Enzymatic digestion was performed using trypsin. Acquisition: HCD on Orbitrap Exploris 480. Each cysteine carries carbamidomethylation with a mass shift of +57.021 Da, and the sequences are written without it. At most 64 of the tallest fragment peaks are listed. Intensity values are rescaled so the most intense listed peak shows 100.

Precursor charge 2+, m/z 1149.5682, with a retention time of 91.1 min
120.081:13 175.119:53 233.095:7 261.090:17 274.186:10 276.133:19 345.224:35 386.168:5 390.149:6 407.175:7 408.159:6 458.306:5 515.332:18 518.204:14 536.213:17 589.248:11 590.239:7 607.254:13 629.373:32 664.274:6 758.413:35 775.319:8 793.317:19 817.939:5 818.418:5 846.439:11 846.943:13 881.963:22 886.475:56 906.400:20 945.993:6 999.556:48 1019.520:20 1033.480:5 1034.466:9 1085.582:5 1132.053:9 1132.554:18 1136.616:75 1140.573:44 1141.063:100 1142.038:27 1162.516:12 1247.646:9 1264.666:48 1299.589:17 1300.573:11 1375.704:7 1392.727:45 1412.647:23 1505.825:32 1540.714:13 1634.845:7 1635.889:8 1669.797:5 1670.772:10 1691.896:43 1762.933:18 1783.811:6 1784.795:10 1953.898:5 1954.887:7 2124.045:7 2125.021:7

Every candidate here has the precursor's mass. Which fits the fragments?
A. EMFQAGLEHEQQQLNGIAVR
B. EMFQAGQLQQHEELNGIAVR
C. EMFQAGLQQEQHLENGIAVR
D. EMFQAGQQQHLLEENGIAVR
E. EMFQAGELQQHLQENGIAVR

Option E.

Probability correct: 0.99
Assigned peaks: {"175.119": "y1", "274.186": "y2", "345.224": "y3", "458.306": "y4", "515.332": "y5", "629.373": "y6", "758.413": "y7", "886.475": "y8", "999.556": "y9", "1136.616": "y10", "1264.666": "y11", "1392.727": "y12", "1505.825": "y13", "1634.845": "y14", "817.939": "y14++", "1691.896": "y15", "846.439": "y15++", "1762.933": "y16", "881.963": "y16++", "945.993": "y17++", "1019.520": "y18++", "261.090": "b2", "408.159": "b3", "536.213": "b4", "607.254": "b5", "664.274": "b6", "793.317": "b7", "906.400": "b8", "1034.466": "b9", "1162.516": "b10", "1299.589": "b11", "1412.647": "b12", "1540.714": "b13", "1669.797": "b14", "1783.811": "b15", "1953.898": "b17", "2124.045": "b19", "1247.646": "y11-NH3", "1375.704": "y12-NH3", "390.149": "b3-H2O", "518.204": "b4-H2O", "589.248": "b5-H2O", "590.239": "b5-NH3", "775.319": "b7-H2O", "233.095": "a2", "1140.573": "p-H2O++", "1141.063": "p-NH3++", "276.133": "int(FQ)", "386.168": "int(QAGE)", "407.175": "int(MFQ)", "120.081": "imm(F)", "846.943": "y15++ isotope", "1954.887": "b17 isotope"}